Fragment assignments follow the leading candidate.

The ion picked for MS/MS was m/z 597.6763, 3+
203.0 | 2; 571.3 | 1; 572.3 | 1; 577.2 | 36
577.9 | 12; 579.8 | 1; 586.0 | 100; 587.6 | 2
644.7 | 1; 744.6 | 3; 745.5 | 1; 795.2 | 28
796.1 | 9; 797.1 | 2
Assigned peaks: y14 2+ = 744.6, y15 2+ +T = 795.2
Ranked matches: {"TTTSSTLEVGKVELVVK": "low"}

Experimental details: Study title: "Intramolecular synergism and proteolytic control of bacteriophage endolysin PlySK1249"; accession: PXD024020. Species in the dataset: Streptococcus agalactiae FSL S3-026 and Streptococcus dysgalactiae subsp. equisimilis SK1249. The study examines how the multidomain architecture of the Streptococcus dysgalactiae phage endolysin PlySK1249 (amidase, LysM binding and CHAP endopeptidase domains) contributes to lysis and how host cell wall proteases cleave it. LC-MS/MS was used for three purposes: peptidoglycan digests from the full enzyme and truncated constructs, gel bands of proteolysed endolysin, and size-exclusion fractions of a cell wall protein extract, to identify the proteases. Proteolysis: trypsin. The fragment scans are low resolution (about ±0.5 m/z).